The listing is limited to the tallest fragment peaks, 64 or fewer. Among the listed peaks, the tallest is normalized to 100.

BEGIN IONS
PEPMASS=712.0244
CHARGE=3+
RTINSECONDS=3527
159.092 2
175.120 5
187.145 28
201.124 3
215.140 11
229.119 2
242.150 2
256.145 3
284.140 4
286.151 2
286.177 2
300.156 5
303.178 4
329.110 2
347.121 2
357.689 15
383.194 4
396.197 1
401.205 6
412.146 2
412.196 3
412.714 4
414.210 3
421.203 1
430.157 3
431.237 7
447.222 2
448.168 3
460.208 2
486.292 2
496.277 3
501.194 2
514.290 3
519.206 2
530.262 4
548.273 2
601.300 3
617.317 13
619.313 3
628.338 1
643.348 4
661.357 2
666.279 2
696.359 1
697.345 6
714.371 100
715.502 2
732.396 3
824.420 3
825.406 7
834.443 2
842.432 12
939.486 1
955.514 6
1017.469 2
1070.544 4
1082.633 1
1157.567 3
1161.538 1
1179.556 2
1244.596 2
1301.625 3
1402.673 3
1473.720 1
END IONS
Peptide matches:
  TIADLFATGSSDLQPWQQR, 0.99
Modified residues: none | Formula: C94H144N26O31 | Precursor mass error: +1.1 ppm | Bonds covered: 17 of 18 | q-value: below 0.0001 | Organism: Gibberella zeae
Annotated peaks:
| m/z | ion |
|---|---|
| 175.120 | y1 +R |
| 303.178 | y2 +Q |
| 431.237 | y3 +Q |
| 617.317 | y4 +W |
| 714.371 | y5 +P |
| 357.689 | y5 2+ |
| 842.432 | y6 +Q |
| 955.514 | y7 +L |
| 1070.544 | y8 +D |
| 1157.567 | y9 +S |
| 1244.596 | y10 +S |
| 1301.625 | y11 +G |
| 1402.673 | y12 +T |
| 1473.720 | y13 +A |
| 215.140 | b2 +TI |
| 286.177 | b3 +A |
| 401.205 | b4 +D |
| 514.290 | b5 +L |
| 661.357 | b6 +F |
| 732.396 | b7 +A |
| 1179.556 | b12 |
| 286.151 | y2-NH3 |
| 414.210 | y3-NH3 |
| 697.345 | y5-NH3 |
| 825.406 | y6-NH3 |
| 383.194 | b4-H2O |
| 496.277 | b5-H2O |
| 643.348 | b6-H2O |
| 1161.538 | b12-H2O |
| 187.145 | a2 |
| 486.292 | a5 |
| 201.124 | int(DL-CO) |
| 229.119 | int(DL) |
| 242.150 | int(LQ) |
| 256.145 | int(PW-CO) |
| 284.140 | int(PW) |
| 300.156 | int(IAD) |
| 347.121 | int(GSSD) |
| 412.196 | int(QPW) |
| 447.222 | int(ADLF) |
| 159.092 | immonium W |

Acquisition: The sample material stems from Fusarium graminearum. Stress granule-enriched fraction separated by SDS-PAGE; bands excised and trypsin digested; EASY-nLC-1000 with PepMap C18, 90 min gradient; Q Exactive, positive mode, data-dependent top-10 HCD. The peptides come from proteins digested with trypsin. Instrument for these spectra: Q Exactive.